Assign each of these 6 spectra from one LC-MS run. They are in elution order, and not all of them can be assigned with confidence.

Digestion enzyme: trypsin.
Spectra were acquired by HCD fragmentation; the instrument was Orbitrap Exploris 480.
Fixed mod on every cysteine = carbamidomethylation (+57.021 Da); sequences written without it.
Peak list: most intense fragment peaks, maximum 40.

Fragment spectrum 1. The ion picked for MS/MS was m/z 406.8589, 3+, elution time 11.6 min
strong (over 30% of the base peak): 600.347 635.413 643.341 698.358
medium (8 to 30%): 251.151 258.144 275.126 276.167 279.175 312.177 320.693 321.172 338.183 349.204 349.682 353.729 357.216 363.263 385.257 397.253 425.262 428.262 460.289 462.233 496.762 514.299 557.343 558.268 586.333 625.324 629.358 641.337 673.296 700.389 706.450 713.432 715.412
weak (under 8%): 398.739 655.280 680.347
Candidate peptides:
1. HHVTADGYYR	probable
Explained intensity: 7%; Cleavages seen: 4 of 9; Measured neutral mass: 1217.555 Da
Marked peaks:
b2+	275.126
y2+	338.183
y4+	558.268
y5-H2O+	655.280
y5+	673.296

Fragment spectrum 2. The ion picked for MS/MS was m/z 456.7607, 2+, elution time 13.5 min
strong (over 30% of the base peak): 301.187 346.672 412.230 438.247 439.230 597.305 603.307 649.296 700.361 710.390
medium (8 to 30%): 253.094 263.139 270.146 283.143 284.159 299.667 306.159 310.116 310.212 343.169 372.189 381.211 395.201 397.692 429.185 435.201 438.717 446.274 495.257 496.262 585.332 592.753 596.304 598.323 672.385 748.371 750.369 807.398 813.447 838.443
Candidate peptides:
1. VLPDAEIR	probable
Explained intensity: 14%; Cleavages seen: 3 of 7; Measured neutral mass: 911.507 Da
Marked peaks:
b3+	310.212
y5+	603.307
y6+	700.361
y7+	813.447

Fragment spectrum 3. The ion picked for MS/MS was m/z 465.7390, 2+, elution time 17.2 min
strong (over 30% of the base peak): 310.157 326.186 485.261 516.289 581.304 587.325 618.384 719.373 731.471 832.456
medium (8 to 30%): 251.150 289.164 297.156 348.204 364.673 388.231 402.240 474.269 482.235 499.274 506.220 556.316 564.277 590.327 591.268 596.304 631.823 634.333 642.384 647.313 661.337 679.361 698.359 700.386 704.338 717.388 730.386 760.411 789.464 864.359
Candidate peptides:
1. GPAAANVM[Oxidation]AI	probable
Explained intensity: 10%; Cleavages seen: 3 of 9; Measured neutral mass: 929.463 Da
Marked peaks:
b4+	297.156
b6+	482.235
b7-NH3+	564.277
b7+	581.304
y6+	634.333

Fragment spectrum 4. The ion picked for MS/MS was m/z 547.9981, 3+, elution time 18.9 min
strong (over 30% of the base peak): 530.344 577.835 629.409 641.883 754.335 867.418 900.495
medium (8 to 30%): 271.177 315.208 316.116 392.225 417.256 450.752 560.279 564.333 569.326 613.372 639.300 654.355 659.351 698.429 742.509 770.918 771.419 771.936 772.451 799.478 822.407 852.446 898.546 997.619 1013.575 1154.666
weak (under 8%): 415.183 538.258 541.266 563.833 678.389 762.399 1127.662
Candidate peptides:
1. VFIKPGSGNIVINKR	confident
Explained intensity: 50%; Cleavages seen: 7 of 14; Measured neutral mass: 1640.972 Da
Marked peaks:
y5++	315.208
y3+	417.256
b9++	450.752
y4+	530.344
y11-NH3++	569.326
y11++	577.835
b12++	613.372
y5+	629.409
y12++	641.883
y13++	698.429
b9+	900.495
b10+	1013.575
y11+	1154.666
Further peaks fit a co-eluting peptide: VGEEVEVVGLRPTQK (3+, m/z 547.31): b4+ 415.183, y7+ 799.478, y8+ 898.546, y9+ 997.619

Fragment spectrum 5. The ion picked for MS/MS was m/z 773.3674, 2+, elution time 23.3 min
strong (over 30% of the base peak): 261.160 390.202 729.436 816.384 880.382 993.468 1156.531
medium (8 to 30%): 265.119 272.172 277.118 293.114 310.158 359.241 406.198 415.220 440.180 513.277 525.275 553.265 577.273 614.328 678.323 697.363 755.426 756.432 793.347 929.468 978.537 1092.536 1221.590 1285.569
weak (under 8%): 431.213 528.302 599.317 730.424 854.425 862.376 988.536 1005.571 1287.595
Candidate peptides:
1. LFEYLSDTGTM[Oxidation]PR	confident
Explained intensity: 71%; Cleavages seen: 8 of 12; Measured neutral mass: 1544.720 Da
Marked peaks:
b2+	261.160
internal EY-CO	265.119
y2+	272.172
internal FE	277.118
internal EY	293.114
b3+	390.202
internal EYL	406.198
internal FEY	440.180
y5-CH4SO+	513.277
b4+	553.265
y5+	577.273
y6-CH4SO+	614.328
y6+	678.323
y7+	793.347
y8-CH4SO+	816.384
y8-H2O+	862.376
y8+	880.382
y9-CH4SO+	929.468
y9+	993.468
y10-CH4SO+	1092.536
y10+	1156.531
y11+	1285.569

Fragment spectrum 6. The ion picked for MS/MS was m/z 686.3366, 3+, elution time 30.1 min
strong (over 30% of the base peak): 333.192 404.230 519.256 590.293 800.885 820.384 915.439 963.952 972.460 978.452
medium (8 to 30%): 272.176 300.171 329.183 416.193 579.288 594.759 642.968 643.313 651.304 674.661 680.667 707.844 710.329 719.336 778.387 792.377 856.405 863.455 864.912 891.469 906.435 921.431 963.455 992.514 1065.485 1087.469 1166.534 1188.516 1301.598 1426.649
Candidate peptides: no reliable match
Measured neutral mass: 2055.988 Da